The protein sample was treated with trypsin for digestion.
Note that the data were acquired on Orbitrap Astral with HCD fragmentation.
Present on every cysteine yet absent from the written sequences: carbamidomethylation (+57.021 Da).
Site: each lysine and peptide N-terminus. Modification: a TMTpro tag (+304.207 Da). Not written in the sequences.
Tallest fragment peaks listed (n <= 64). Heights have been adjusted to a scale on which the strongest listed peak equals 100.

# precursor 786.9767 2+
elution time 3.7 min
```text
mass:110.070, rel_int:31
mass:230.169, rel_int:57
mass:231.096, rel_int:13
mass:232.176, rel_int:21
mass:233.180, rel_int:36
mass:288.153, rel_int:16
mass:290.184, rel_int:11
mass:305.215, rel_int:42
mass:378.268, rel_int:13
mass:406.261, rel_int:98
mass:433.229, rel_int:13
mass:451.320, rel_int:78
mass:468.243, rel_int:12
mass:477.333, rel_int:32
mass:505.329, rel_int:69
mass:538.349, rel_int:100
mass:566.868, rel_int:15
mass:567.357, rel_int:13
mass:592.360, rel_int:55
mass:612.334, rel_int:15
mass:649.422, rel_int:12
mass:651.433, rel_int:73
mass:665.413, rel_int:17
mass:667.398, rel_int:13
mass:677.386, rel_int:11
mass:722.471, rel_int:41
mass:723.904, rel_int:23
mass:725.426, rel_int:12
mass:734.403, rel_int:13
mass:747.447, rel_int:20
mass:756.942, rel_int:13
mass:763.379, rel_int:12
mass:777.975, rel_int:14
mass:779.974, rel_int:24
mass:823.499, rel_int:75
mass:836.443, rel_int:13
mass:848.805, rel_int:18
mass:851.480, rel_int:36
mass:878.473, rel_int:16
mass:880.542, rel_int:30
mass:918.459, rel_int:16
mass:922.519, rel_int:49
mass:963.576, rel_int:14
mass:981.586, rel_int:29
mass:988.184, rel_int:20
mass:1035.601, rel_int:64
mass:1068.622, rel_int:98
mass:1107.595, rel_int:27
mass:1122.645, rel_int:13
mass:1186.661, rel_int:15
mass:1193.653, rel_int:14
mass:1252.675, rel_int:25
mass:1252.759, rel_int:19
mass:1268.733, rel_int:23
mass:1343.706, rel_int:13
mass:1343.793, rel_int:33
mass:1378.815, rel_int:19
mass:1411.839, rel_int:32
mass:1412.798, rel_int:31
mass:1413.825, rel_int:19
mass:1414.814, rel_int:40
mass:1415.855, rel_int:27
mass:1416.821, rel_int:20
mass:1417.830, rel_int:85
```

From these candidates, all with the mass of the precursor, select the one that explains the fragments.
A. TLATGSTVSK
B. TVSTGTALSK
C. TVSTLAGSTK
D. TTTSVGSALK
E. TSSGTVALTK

Answer: B (TVSTGTALSK). In terms of matched b and y ions, the counts are 5 for A, 14 for B, 8 for C, 5 for D and 3 for E.

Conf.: 0.99
What each peak is: int(VST) = 288.15 | cleaved tag = 305.22 | a1 = 378.27 | b1 = 406.26 | y1 = 451.32 | a2 = 477.33 | b2 = 505.33 | y2 = 538.35 | b3 = 592.36 | y3 = 651.43 | y4 = 722.47 | precursor-H2O^2+ = 777.98 | b6 = 851.48 | y6 = 880.54 | b7 = 922.52 | y7-H2O = 963.58 | y7 = 981.59 | b8 = 1035.60 | y8 = 1068.62 | b9 = 1122.65